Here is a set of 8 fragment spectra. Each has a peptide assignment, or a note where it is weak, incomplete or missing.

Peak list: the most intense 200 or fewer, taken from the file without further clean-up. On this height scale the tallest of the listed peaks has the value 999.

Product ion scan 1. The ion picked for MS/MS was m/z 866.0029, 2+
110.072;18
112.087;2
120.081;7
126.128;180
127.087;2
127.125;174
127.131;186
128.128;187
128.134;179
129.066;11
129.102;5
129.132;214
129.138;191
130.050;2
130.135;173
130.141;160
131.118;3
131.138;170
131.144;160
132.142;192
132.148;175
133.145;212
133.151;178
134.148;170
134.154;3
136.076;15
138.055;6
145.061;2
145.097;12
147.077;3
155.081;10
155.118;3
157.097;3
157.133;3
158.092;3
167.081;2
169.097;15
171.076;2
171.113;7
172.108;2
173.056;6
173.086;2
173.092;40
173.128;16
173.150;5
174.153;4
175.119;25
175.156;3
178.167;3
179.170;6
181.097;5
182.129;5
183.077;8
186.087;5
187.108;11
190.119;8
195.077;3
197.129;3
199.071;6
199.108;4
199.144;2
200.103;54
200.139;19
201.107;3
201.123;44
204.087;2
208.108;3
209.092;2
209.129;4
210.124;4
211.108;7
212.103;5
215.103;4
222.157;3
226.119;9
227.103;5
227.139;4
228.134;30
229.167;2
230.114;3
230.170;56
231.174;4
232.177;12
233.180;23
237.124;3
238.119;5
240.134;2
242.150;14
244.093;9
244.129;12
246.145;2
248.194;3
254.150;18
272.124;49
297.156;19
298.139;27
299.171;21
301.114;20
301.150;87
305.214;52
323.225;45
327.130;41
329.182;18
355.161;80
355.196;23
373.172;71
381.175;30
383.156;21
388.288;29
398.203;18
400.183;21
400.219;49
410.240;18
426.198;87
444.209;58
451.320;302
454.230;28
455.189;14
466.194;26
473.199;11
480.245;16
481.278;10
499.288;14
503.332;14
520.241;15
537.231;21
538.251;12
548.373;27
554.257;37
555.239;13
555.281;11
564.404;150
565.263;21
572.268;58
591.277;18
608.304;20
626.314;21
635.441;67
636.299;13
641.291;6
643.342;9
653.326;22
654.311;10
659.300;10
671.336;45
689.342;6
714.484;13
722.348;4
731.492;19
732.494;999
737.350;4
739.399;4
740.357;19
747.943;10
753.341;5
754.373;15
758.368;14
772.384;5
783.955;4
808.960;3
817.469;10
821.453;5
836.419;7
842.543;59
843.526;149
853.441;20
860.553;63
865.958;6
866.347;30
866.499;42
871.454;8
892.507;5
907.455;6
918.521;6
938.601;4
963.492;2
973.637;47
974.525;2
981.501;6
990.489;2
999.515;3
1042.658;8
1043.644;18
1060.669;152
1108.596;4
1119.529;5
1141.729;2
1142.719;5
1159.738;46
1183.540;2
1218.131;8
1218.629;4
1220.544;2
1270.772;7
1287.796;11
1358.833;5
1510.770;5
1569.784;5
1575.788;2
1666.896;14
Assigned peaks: y(4) 732.494, y(1) 451.320, reporter 129.132, reporter 133.145, reporter 132.142, reporter 129.138, reporter 128.128, reporter 127.131, reporter 126.128, reporter 128.134, reporter 133.151, reporter 132.148, reporter 127.125, reporter 130.135, reporter 131.138, reporter 134.148, reporter 131.144, reporter 130.141, y(7) 1060.669, y(2) 564.404, y(5)-NH3 843.526, int TAQ 301.150, b(5)-H2O 426.198, b(4)-H2O 355.161, b(4) 373.172, y(3) 635.441, y(5) 860.553, b(6) 572.268, b(5) 444.209, int AQ 200.103, intact tag 305.214, int VTAQ 400.219, b(3) 272.124, y(6) 973.637, y(8) 1159.738, b(7) 671.336, int VT 201.123, int TA 173.092, b(6)-H2O 554.257, int QV 228.134, b(7)-H2O 653.326, int AQV 299.171, b(9)-H2O 853.441, int QPA 297.156, int QV-CO 200.139, b(8)-H2O 740.357, int LQPA 410.240, int SLQ 329.182, y(7)-NH3 1043.644, int VT-CO 173.128, int PA 169.097, int LQ 242.150, b(8) 758.368, y(4)-H2O 714.484, b(6)-NH3 555.239, int TA-CO 145.097, a(3) 244.129, int VS 187.108, y(9) 1287.796, int TA-H2O 155.081, b(7)-NH3 654.311, int QP 226.119, a(7) 643.342, b(9) 871.454, y(7)-H2O 1042.658, y(9)-NH3 1270.772, b(2) 173.056, b(10)-H2O 981.501, y(10) 1358.833, y(8)-NH3 1142.719, int DV 215.103, b(10) 999.515, int AQ iso1 201.107, reporter 134.154, y(8)-H2O 1141.729, int AQ-CO 172.108, a(2) 145.061
Sequence: GDVTAQVSLQPALK(tmtpro) (0.99)
Modified residues: a TMTpro tag on K14
Intensity explained: 83%
Bonds covered: 12 of 13
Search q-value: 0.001

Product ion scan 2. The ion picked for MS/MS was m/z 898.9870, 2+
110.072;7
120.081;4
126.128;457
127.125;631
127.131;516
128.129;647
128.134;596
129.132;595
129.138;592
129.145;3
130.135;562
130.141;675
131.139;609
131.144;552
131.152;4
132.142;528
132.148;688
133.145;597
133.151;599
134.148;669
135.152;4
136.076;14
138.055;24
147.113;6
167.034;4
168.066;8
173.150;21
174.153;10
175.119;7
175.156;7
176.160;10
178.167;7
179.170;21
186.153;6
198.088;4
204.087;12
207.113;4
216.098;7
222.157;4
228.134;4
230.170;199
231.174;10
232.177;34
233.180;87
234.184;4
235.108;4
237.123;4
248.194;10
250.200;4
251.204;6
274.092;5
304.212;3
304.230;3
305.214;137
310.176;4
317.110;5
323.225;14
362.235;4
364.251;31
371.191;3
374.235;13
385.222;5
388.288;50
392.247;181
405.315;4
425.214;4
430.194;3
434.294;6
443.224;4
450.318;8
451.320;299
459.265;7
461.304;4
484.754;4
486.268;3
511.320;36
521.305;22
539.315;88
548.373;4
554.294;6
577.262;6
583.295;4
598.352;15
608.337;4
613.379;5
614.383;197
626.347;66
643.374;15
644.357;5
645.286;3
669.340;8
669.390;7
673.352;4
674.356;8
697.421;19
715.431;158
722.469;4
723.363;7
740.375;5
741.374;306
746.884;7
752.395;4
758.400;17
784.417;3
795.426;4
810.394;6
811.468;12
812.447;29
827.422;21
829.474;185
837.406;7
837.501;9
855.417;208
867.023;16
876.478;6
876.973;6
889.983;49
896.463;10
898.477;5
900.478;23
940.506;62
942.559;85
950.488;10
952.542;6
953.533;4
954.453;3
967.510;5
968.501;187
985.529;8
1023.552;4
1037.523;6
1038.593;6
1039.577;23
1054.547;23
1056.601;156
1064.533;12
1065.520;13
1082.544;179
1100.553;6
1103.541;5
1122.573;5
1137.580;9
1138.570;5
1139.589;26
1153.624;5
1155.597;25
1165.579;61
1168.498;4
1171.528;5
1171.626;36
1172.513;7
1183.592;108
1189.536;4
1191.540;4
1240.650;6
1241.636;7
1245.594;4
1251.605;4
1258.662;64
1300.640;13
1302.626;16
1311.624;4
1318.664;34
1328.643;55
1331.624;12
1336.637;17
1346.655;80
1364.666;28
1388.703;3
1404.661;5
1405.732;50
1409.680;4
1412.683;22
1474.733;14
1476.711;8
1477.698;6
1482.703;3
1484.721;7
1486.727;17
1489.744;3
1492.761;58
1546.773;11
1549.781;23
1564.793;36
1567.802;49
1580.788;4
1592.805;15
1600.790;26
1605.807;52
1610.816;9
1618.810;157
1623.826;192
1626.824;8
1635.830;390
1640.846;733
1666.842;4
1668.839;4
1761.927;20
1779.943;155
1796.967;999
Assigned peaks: p 1796.967, reporter 132.148, reporter 130.141, reporter 134.148, reporter 128.129, reporter 127.125, reporter 131.139, reporter 133.151, reporter 133.145, reporter 128.134, reporter 129.132, reporter 129.138, reporter 130.135, reporter 131.144, reporter 132.142, reporter 127.131, reporter 126.128, b(4) 741.374, y(1) 451.320, b(5) 855.417, y(2) 614.383, b(6) 968.501, y(4) 829.474, b(1) 392.247, b(7) 1082.544, y(3) 715.431, y(6) 1056.601, intact tag 305.214, b(8) 1183.592, b(2) 539.315, y(5) 942.559, b(9) 1346.655, b(3) 626.347, y(8) 1258.662, a(6) 940.506, b(8)-H2O 1165.579, b(9)-H2O 1328.643, y(9) 1405.732, p-H2O++ 889.983, a(2) 511.320, y(7) 1171.626, a(9) 1318.664, a(1) 364.251, y(4)-NH3 812.447, a(8) 1155.597, y(6)-NH3 1039.577, a(7) 1054.547, b(2)-H2O 521.305, a(5) 827.422, y(3)-H2O 697.421, a(3) 598.352, imm. Y 136.076, b(7)-NH3 1065.520, b(7)-H2O 1064.533, y(4)-H2O 811.468, b(6)-H2O 950.488, y(8)-NH3 1241.636, b(4)-H2O 723.363, b(5)-H2O 837.406, int NT 216.098, y(6)-H2O 1038.593, y(8)-H2O 1240.650, y(1)-NH3 434.294, y(7)-H2O 1153.624, int SN(deam)N 317.110, int FS 235.108, reporter 135.152, int NL 228.134, int FS-CO 207.113, imm. F 120.081, b(3)-H2O 608.337, int NT-H2O 198.088, int NLNT 443.224, int SN(deam)NL 430.194, reporter 129.145, y(9)-NH3 1388.703
Sequence: (tmtpro)-SFSN(deam)NLNTYK(tmtpro) (0.99)
Modified residues: a TMTpro tag on the N-terminus, deamidation on N4 and a TMTpro tag on K10
Intensity explained: 82%
Bonds covered: 9 of 9
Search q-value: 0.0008

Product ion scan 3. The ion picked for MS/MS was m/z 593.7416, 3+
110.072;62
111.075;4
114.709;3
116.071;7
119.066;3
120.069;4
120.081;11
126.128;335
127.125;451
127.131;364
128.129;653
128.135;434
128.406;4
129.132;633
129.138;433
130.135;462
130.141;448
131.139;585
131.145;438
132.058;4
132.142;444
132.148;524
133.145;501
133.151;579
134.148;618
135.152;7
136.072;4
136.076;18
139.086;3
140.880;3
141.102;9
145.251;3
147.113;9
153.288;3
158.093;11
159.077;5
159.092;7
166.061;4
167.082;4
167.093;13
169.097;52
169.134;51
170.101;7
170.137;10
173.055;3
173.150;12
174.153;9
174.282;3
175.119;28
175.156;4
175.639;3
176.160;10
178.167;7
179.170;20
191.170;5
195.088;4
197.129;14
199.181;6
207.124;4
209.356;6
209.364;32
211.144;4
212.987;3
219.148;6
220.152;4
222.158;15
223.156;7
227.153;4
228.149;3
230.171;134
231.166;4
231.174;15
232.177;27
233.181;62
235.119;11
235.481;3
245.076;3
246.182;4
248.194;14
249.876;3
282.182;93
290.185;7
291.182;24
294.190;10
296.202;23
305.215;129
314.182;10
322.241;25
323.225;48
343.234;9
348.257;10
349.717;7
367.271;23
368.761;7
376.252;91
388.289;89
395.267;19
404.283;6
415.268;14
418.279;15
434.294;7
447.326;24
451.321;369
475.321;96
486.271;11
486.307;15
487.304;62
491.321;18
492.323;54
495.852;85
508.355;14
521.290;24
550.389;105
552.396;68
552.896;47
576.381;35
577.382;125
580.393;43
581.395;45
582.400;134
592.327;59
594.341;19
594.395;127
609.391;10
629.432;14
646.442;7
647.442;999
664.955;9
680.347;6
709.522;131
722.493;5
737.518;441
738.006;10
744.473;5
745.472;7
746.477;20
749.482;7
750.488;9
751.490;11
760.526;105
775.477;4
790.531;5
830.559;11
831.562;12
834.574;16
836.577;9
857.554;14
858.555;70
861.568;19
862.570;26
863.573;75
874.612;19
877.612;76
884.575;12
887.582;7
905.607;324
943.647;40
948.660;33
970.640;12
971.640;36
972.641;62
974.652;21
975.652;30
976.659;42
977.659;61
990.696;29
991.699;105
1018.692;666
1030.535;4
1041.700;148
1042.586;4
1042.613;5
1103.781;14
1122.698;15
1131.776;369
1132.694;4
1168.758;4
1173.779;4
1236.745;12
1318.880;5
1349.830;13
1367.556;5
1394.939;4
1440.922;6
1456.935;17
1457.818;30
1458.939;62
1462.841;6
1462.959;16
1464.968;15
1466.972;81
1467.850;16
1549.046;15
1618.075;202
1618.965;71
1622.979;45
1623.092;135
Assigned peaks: y(3) 647.442, b(4) 1018.692, reporter 128.129, reporter 129.132, reporter 134.148, reporter 131.139, reporter 133.151, reporter 132.148, reporter 133.145, reporter 130.135, reporter 127.125, reporter 130.141, reporter 132.142, b(1) 737.518, reporter 131.145, reporter 128.135, reporter 129.138, y(1) 451.321, b(5) 1131.776, reporter 127.131, reporter 126.128, b(3) 905.607, y(7) 1041.700, a(1) 709.522, intact tag 305.215, a(4) iso1 991.699, y(4) 760.526, y(2) 550.389, int PAL 282.182, a(3) 877.612, int PA 169.097, int PV-CO 169.134, a(4) 990.696, int PALI 395.267, b(2) 834.574, a(5) 1103.781, int PV 197.129, y(3)-H2O 629.432, int PV-CO iso1 170.137, int PA-CO 141.102, int PA iso1 170.101, y(1)-NH3 434.294, reporter 135.152, int IP 211.144
Sequence: (tmtpro)-K(tmtpro)PALIPVK(tmtpro) isolated at M+1 (0.99)
Modified residues: a TMTpro tag on the N-terminus, a TMTpro tag on K1 and a TMTpro tag on K8
Intensity explained: 77%
Bonds covered: 7 of 7
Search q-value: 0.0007

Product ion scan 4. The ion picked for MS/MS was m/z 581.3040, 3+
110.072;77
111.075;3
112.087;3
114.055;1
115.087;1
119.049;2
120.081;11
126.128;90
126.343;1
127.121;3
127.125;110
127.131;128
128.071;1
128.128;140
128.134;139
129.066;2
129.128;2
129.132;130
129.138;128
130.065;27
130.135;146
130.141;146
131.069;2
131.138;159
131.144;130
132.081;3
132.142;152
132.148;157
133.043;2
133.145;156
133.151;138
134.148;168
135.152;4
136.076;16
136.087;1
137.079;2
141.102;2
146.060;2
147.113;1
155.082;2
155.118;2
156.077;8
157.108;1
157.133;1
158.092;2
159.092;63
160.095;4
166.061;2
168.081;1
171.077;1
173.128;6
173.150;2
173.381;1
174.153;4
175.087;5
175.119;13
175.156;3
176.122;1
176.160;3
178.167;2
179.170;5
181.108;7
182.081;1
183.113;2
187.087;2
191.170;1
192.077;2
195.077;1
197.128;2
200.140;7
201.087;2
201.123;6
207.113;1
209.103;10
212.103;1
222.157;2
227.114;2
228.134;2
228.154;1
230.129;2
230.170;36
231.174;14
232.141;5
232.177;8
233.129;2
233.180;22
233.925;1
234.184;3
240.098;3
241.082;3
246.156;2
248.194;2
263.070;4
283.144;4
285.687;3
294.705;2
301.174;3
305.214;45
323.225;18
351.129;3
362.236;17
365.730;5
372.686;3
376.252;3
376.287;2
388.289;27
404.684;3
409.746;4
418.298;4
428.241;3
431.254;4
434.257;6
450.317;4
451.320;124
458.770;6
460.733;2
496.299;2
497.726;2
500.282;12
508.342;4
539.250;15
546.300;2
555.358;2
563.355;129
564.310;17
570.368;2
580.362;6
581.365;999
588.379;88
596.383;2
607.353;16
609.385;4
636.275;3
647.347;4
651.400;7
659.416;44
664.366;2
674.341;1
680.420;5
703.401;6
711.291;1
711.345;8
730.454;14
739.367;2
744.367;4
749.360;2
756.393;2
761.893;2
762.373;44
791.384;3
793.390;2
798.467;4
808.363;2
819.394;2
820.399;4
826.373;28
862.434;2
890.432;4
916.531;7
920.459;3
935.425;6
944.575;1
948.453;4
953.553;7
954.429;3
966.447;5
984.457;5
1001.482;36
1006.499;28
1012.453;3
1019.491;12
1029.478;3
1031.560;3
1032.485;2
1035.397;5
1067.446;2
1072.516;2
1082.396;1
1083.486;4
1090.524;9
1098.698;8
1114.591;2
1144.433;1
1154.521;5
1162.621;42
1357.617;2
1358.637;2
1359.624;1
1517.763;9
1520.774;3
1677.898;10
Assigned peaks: reporter 134.148, reporter 131.138, reporter 132.148, reporter 133.145, reporter 132.142, reporter 130.135, reporter 130.141, reporter 128.128, reporter 128.134, reporter 133.151, reporter 131.144, reporter 129.132, reporter 127.131, reporter 129.138, y(1) 451.320, reporter 127.125, reporter 126.128, y(2) 588.379, imm. H 110.072, imm. W 159.092, intact tag 305.214, y(3) 659.416, b(4) 826.373, b(1) 362.236, y(4) 730.454, int AH 209.103, b(3) 711.345, int AH-CO 181.108, y(5) 916.531, y(5)++ 458.770, y(4)++ 365.730, b(7) 1154.521, a(5) 984.457, b(6) 1083.486, reporter 135.152, imm. W iso1 160.095, imm. H iso1 111.075, y(6) 1031.560, reporter 127.121, b(5) 1012.453, b(4)-H2O 808.363, y(2)-H2O 570.368, reporter 129.128
Sequence: (tmtpro)-GW(diox)MDWAAHK(tmtpro) (0.45); (tmtpro)-GWM(diox)DWAAHK(tmtpro) (0.40)
Too few site-determining ions to place the modification firmly.

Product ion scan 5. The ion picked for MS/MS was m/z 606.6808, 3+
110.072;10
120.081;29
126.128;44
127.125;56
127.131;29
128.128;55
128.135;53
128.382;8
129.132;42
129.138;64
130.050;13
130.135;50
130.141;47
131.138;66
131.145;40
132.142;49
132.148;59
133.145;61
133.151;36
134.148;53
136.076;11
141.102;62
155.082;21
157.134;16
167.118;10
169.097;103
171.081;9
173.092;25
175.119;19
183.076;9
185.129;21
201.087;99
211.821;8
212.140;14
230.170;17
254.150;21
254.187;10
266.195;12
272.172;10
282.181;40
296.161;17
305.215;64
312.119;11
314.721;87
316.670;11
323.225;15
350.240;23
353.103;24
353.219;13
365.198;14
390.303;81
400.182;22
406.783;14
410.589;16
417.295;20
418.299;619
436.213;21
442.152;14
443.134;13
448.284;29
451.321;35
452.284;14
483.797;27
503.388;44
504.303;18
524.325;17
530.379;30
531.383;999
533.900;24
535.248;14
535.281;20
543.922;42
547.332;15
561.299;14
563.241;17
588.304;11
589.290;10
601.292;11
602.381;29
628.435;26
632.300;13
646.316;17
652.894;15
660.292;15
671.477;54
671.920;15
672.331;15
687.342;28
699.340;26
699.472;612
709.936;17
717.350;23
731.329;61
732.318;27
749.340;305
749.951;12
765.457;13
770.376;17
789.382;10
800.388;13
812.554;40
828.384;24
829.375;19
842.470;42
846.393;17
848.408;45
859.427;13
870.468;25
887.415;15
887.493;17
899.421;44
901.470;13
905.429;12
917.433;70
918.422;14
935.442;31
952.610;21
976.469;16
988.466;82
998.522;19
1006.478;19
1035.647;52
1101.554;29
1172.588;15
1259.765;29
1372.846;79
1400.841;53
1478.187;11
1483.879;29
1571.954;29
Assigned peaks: b(2) 531.383, b(1) 418.299, b(4) 699.472, y(7) 749.340, int PA 169.097, y(10)-H2O 988.466, a(1) 390.303, y(9)-H2O 917.433, reporter 131.138, reporter 129.138, intact tag 305.215, int PA-CO 141.102, y(7)-H2O 731.329, reporter 133.145, reporter 132.148, reporter 127.125, reporter 128.128, a(4) 671.477, reporter 128.135, reporter 134.148, reporter 130.135, reporter 132.142, reporter 130.141, y(8) 848.408, reporter 126.128, a(2) 503.388, reporter 129.132, reporter 131.145, b(5) 812.554, int IPA 282.181, reporter 133.151, y(9) 935.442, reporter 127.131, y(11)-H2O 1101.554, y(7)-NH3 732.318, b(3) 628.435, int QAE(al) 353.103, int AL 185.129, b(7)-H2O 952.610, y(10) 1006.478, int PLQAE(al) 563.241, int AL-CO 157.134, int PPLQAE(al) 660.292, y(12)-H2O 1172.588, y(4) 442.152, y(9)-NH3 918.422, int PALA 353.219
Sequence: (tmtpro)-LIPALASVPPLQAEA and an aluminium ion in place of three protons (+23.958 Da), position not fixed by the fragments (0.90)

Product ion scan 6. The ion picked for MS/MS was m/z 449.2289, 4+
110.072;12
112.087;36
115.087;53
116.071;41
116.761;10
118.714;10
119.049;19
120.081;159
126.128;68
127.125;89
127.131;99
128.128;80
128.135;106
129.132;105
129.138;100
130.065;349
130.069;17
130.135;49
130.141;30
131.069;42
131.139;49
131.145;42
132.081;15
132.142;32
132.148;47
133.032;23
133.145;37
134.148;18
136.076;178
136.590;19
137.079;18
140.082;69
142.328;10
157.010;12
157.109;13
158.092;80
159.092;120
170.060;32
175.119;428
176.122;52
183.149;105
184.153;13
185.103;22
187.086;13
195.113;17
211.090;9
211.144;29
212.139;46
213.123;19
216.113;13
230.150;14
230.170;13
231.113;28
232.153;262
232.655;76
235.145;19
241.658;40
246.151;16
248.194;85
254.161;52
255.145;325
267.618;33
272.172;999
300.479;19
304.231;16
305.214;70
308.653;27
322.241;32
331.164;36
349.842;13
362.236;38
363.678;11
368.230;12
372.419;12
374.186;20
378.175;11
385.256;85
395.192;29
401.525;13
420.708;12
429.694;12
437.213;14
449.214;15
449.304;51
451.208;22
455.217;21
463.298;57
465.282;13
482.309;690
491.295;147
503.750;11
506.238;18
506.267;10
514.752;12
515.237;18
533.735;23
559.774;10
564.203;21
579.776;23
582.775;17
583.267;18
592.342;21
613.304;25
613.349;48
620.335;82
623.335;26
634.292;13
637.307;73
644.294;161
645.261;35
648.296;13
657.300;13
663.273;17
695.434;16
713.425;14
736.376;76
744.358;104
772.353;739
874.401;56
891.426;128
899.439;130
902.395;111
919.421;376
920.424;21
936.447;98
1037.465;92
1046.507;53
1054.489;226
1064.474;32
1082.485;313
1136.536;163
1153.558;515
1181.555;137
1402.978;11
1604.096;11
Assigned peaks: y(2) 272.172, b(3) 772.353, y(4) 482.309, a(6) 1153.558, y(1) 175.119, b(4) 919.421, y(2)-NH3 255.145, b(5) 1082.485, a(5) 1054.489, imm. Y 136.076, b(2) 644.294, imm. F 120.081, b(1) 491.295, b(6) 1181.555, a(4) 891.426, imm. W 159.092, b(4)-NH3 902.395, reporter 128.135, reporter 129.132, int PL-CO 183.149, a(3) 744.358, reporter 129.138, reporter 127.131, reporter 127.125, y(3) 385.256, y(1)-NH3 158.092, reporter 128.128, intact tag 305.214, reporter 126.128, a(1) 463.298, y(2)-H2O 254.161, y(1) iso1 176.122, reporter 131.139, reporter 130.135, y(5) 613.349, reporter 132.148, reporter 131.145, y(4)++ 241.658, reporter 133.145, imm. R-NH3 112.087, reporter 132.142, b(5)-H2O 1064.474, reporter 130.141, int PL 211.144, b(4) iso1 920.424, y(2)++ 136.590, reporter 134.148, imm. Y iso1 137.079, y(4)-NH3 465.282, int PL-CO iso1 184.153, y(1)-H2O 157.109, y(3)-NH3 368.230
Sequence: (tmtpro)-WEQFYVMPLPR and an aluminium ion in place of three protons (+23.958 Da), position not fixed by the fragments (0.90)

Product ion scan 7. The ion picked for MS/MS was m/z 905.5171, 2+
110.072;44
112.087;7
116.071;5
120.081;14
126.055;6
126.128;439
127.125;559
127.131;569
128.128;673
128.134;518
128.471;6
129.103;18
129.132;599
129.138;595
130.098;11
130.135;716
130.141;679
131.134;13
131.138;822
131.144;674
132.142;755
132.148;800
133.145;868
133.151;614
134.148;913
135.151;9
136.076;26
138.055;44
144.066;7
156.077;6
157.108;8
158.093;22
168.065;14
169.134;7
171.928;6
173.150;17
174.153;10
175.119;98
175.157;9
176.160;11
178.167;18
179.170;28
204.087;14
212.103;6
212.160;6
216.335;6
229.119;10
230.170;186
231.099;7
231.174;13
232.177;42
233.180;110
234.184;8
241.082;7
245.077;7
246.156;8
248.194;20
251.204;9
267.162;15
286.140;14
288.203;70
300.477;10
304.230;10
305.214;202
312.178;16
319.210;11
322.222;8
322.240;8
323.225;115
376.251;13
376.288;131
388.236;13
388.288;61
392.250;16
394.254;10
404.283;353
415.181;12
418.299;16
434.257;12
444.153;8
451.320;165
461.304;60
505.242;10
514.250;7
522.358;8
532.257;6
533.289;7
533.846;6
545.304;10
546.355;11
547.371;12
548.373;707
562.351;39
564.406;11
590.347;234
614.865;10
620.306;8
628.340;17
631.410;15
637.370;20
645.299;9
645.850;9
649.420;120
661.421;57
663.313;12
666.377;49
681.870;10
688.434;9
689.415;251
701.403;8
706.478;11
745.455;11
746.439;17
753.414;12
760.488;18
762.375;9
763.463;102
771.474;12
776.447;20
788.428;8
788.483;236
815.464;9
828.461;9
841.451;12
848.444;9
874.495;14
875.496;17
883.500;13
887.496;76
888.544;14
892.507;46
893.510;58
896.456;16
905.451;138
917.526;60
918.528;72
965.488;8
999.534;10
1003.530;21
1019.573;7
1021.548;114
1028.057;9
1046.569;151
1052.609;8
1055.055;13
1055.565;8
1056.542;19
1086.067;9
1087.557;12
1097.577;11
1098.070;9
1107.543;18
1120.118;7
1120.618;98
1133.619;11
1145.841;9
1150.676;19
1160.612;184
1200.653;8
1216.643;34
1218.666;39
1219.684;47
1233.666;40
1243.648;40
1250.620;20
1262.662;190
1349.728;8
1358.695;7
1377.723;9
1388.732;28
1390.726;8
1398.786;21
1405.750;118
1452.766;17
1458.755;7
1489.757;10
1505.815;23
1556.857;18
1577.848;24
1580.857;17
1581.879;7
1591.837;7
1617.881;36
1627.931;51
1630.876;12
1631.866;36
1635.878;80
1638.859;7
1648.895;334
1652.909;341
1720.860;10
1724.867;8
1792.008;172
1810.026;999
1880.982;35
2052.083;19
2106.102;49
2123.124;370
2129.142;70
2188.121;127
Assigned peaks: reporter 134.148, reporter 133.145, reporter 131.138, reporter 132.148, reporter 132.142, reporter 130.135, y(2) 548.373, reporter 130.141, reporter 131.144, reporter 128.128, reporter 133.151, reporter 129.132, reporter 129.138, reporter 127.131, reporter 127.125, reporter 128.134, reporter 126.128, b(1) 404.283, b(4) 689.415, b(5) 788.483, b(3) 590.347, intact tag 305.214, b(8) 1160.612, y(1) 451.320, b(7) 1046.569, a(1) 376.288, y(3) 649.420, y(10) 1405.750, y(6) 1021.548, y(4) 763.463, y(7) 1120.618, b(6) iso1 918.528, b(2) 461.304, b(6) 917.526, y(5) iso1 893.510, a(4) 661.421, y(8) 1219.684, y(5) 892.507, b(9)-H2O 1243.648, a(3) 562.351, y(10)-NH3 1388.732, y(6)-H2O 1003.530, a(5) 760.488, y(4)-NH3 746.439, y(5)-H2O iso1 875.496, y(3)-H2O 631.410, y(5)-H2O 874.495, int GEV 286.140, reporter 131.134, y(4)-H2O 745.455, int EV 229.119, reporter 135.151
Sequence: (tmtpro)-VGEVVEENTPK(tmtpro) isolated at M+1 (0.99)
Modified residues: a TMTpro tag on the N-terminus and a TMTpro tag on K11
Intensity explained: 73%
Bonds covered: 10 of 10
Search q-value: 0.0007

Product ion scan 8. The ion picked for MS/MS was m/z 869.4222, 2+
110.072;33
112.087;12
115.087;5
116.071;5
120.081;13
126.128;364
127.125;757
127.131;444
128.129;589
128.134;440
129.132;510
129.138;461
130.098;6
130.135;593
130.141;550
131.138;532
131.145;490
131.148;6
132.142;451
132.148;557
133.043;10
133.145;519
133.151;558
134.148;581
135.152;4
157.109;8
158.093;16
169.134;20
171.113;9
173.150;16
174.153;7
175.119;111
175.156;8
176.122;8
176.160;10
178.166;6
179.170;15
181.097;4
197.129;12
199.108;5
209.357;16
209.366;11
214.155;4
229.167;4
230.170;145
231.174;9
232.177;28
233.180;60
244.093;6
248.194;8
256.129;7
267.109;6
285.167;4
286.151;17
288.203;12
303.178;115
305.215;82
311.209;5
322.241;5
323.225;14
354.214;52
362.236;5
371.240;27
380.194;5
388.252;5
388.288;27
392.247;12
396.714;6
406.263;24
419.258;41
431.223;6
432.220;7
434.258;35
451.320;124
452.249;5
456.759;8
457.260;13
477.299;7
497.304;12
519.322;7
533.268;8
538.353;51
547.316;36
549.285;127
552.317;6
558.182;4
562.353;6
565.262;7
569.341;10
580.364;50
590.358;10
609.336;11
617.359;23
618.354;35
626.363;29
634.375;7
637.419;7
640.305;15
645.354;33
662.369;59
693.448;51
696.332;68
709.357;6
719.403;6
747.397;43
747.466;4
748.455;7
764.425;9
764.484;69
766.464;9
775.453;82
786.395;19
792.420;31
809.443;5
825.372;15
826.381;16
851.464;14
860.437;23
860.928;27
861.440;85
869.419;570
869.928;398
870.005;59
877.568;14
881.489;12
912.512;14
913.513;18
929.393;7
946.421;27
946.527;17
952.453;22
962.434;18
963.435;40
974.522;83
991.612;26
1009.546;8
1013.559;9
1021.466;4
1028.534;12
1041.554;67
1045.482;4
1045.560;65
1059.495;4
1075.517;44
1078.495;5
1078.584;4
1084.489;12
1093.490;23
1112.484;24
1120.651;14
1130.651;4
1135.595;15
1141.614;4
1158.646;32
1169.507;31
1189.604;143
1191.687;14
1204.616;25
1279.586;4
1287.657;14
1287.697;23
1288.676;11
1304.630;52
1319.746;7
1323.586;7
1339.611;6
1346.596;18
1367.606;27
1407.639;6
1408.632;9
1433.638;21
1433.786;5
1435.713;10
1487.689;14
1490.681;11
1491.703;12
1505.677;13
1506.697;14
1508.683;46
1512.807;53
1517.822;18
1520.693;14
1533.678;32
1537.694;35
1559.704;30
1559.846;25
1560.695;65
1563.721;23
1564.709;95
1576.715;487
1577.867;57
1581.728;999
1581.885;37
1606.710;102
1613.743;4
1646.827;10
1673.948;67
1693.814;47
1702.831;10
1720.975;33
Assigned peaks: reporter 127.125, reporter 130.135, reporter 128.129, reporter 134.148, p++ 869.419, reporter 133.151, reporter 132.148, reporter 130.141, reporter 131.138, reporter 133.145, reporter 129.132, reporter 131.145, reporter 129.138, reporter 132.142, reporter 127.131, reporter 128.134, p++ iso1 869.928, reporter 126.128, y(1) 175.119, intact tag 305.215, y(3)-NH3 354.214, b(4) 645.354, b(8) 1169.507, b(5) 792.420, y(6) 626.363, b(10) 1367.606, y(8) 946.421, y(3) 371.240, b(7) 1112.484, a(4) 617.359, b(12) 1563.721, y(9) 1093.490, b(6) 952.453, y(7) 786.395, y(12) 1346.596, y(1)-NH3 158.093, imm. F 120.081, b(1) 392.247, a(7) 1084.489, imm. R-NH3 112.087, y(6)-NH3 609.336, imm. C(cam) 133.043, y(5) 569.341, a(5) 764.425, y(1) iso1 176.122, y(1)-H2O 157.109, y(8)-NH3 929.393, a(10) 1339.611, y(5)-NH3 552.317, reporter 131.148, reporter 135.152
Sequence: (tmtpro)-SD(-h2o)GVFC(cam)C(cam)GPTPVR (0.35); none of these (0.65)

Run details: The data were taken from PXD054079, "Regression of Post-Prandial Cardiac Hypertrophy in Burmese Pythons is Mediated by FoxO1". The sample material stems from Python bivittatus. The proteins underwent trypsin digestion. Measured on Q Exactive HF-X. Fragment peaks have been charge-reduced to 1+ wherever their charge could be determined.